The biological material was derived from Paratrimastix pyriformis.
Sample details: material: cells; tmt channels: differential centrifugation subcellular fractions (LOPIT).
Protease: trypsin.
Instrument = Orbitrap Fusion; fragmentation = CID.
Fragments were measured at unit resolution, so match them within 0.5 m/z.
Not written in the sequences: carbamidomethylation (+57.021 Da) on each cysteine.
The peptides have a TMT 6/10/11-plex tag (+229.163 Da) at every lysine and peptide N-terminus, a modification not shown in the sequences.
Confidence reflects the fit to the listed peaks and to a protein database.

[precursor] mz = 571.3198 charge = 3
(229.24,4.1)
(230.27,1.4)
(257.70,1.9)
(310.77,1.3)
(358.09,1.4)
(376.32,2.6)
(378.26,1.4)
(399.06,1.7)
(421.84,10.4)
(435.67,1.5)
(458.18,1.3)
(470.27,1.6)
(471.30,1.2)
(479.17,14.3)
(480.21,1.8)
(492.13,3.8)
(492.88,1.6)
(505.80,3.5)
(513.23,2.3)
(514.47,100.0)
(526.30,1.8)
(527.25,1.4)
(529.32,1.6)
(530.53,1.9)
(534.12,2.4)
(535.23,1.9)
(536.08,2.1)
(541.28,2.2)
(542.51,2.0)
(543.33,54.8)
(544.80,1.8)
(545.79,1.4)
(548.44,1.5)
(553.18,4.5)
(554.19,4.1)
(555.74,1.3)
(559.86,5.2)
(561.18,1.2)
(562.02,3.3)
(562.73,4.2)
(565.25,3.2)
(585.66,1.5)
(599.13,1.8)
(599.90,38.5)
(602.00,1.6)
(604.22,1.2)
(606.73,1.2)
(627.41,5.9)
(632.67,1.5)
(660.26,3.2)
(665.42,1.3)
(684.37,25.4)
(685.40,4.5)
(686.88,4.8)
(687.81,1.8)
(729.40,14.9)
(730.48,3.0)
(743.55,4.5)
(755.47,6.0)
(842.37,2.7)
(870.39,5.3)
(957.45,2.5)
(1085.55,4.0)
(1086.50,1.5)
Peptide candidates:
1) VEAAQ(deam)LDAGLPELR, 80%
Annotation: 421.84 b6++ | 479.17 b7++ | 505.80 b8-H2O++ | 514.47 y4 or b8++ | 543.33 b9++ | 599.90 b10++ | 627.41 y5 | 684.37 y6 | 685.40 y6 isotope | 729.40 b5 | 730.48 b5 isotope | 755.47 y7 | 842.37 b6 | 870.39 y8 | 957.45 b7 | 1085.55 b9 | 1086.50 b9 isotope